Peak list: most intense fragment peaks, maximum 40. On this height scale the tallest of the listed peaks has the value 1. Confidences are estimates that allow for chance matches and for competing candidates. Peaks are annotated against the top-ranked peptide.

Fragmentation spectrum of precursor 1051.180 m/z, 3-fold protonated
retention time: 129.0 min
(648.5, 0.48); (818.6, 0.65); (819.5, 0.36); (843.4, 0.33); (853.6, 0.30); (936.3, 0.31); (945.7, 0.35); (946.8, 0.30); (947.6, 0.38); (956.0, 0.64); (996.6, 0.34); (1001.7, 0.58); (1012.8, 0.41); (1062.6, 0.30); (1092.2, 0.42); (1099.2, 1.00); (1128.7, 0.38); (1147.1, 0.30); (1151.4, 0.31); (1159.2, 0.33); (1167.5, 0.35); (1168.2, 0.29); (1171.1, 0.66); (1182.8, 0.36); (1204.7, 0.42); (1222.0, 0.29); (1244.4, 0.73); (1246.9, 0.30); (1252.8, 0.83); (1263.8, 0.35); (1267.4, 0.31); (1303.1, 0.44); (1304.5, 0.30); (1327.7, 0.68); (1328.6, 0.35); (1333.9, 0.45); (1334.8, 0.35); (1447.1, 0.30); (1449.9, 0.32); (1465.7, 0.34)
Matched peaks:
- 1252.8: b23^2+
- 818.6: y8
- 648.5: y6
- 1333.9: y13
- 1303.1: b24^2+
- 947.6: y9
- 819.5: y8 M+1
- 1334.8: y13 M+1
- 945.7: b17^2+
- 853.6: b15^2+
Candidate: VITN[Deamidated]RMDIDEFDPSAIADVTEGLTGSDLR - 0.40; VITNRMDIDEFDPSAIADVTEGLTGSDLR isolated at M+1 - 0.25
The 1 Da shift has two readings: isotope or deamidation.

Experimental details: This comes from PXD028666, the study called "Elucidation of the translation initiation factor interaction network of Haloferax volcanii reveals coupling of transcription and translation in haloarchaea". Organism of origin: Haloferax volcanii. Nickel-chelating Sepharose affinity eluates dialyzed, trypsin digested, C18 desalted; nanoLC on 50 cm C18 column, Orbitrap Velos Pro, data-dependent CID or HCD MS/MS; Proteome Discoverer SEQUEST search. Recorded for this sample: material: cytoplasmic extract, nickel affinity eluate; extract: His6-tag co-affinity isolation, tryptic digest. The protein sample was treated with trypsin for digestion. Instrument and fragmentation method: LTQ Orbitrap Velos, CID. Fragment m/z values are accurate only to about 0.5.